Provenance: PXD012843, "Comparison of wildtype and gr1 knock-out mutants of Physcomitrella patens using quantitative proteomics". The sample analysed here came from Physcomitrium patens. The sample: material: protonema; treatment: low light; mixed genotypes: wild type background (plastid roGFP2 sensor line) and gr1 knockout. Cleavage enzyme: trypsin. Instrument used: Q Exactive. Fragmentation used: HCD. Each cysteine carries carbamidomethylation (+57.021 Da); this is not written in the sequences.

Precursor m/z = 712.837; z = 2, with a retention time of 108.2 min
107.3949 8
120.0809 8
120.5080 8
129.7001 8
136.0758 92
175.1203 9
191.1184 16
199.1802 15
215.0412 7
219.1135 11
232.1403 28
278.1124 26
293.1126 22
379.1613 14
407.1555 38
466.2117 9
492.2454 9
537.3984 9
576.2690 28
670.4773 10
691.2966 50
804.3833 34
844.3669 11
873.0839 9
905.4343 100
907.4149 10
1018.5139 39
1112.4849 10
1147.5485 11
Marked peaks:
ion	m/z
immonium Y	136.0758
y1	175.1203
y2	232.1403
b3	278.1124
internal YE	293.1126
a4	379.1613
b4	407.1555
y5	576.2690
y6	691.2966
y7	804.3833
y8	905.4343
y9	1018.5139
y10	1147.5485
Proposed peptides:
* GGYEITIDTQDGR | 99%
Modified residues: none; Theoretical neutral mass: 1423.6579 Da; Bonds covered: 8 of 12; Observed mass: 1423.659 Da